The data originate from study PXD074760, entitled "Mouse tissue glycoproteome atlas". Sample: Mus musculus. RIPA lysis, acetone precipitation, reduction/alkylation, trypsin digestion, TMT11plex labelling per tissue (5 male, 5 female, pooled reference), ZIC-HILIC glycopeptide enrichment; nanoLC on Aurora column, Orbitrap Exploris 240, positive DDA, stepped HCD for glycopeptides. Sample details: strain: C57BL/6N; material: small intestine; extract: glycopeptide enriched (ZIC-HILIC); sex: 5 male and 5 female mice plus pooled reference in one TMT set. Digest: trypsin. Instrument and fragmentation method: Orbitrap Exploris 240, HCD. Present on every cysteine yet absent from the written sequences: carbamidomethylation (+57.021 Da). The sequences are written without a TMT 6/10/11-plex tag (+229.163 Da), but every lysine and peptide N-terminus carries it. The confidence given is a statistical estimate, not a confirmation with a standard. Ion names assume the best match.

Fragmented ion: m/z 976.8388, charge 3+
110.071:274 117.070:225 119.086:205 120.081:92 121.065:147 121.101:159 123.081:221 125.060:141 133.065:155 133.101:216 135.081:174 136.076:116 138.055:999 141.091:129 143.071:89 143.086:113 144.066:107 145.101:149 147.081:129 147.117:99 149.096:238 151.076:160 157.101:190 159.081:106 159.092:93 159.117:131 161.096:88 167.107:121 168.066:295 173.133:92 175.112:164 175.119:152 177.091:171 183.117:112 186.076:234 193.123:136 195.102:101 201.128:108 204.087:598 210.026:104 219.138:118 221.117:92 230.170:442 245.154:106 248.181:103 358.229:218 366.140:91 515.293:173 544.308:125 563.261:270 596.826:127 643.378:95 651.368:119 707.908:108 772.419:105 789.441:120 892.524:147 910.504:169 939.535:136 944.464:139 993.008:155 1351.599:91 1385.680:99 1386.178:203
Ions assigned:
136.08  imm. Y
159.09  imm. W
175.12  y1
230.17  cleaved tag
358.23  b1
544.31  b2
563.26  y4
643.38  b3
651.37  b7^2
707.91  b8^2
772.42  b4
789.44  b9^2
910.50  b11^2
944.46  b6
993.01  y14^2
1351.60  y11
ID: QWVEGDKLYLELTCGDQ[+0.9840]VCR, probability 95%
Mods: deamidation on Q17
Theoretical neutral mass: 2927.4563 Da
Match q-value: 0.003
Protein's organism: Mus musculus
Measured neutral mass: 2927.495 Da